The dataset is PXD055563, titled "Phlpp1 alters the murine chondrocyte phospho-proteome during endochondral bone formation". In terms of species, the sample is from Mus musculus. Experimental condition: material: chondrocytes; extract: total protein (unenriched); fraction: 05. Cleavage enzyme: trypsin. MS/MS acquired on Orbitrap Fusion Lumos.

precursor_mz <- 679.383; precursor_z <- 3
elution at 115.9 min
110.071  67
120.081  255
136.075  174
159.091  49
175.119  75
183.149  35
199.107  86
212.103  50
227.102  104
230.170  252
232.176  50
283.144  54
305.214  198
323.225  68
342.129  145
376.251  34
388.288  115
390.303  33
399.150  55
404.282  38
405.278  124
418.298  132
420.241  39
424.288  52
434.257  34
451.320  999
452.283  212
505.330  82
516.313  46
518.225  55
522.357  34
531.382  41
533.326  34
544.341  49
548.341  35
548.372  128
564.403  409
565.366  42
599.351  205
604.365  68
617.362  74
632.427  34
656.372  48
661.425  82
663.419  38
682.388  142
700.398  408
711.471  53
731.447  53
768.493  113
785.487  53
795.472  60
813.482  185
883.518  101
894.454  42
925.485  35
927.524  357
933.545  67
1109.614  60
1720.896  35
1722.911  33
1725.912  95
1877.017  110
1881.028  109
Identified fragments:
- y1, 451.32
- y2, 564.40
- y3, 711.47
- y4, 768.49
- y5, 883.52
- y7, 1109.61
- b1, 452.28
- b2, 599.35
- b3, 700.40
- b4, 813.48
- b5, 927.52
- b3-H2O, 682.39
- b4-H2O, 795.47
- a1, 424.29
- a4, 785.49
- int. PE-CO, 199.11
- int. NP, 212.10
- int. PE, 227.10
- int. PED, 342.13
- int. PEDG, 399.15
- imm(F), 120.08
- cleaved tag, 305.21
First choice: (tmtpro)-FFTINPEDGFIK(tmtpro)
P(correct): 99%
PTMs: a TMTpro tag on the N-terminus and a TMTpro tag on K12 | Calculated mass: 2035.1276 Da | Cleavages seen: 10 of 11 | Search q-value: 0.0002 | Protein: Cadherin-11 (Cdh11, P55288) | Taxon: Mus musculus | Measured neutral mass: 2035.127 Da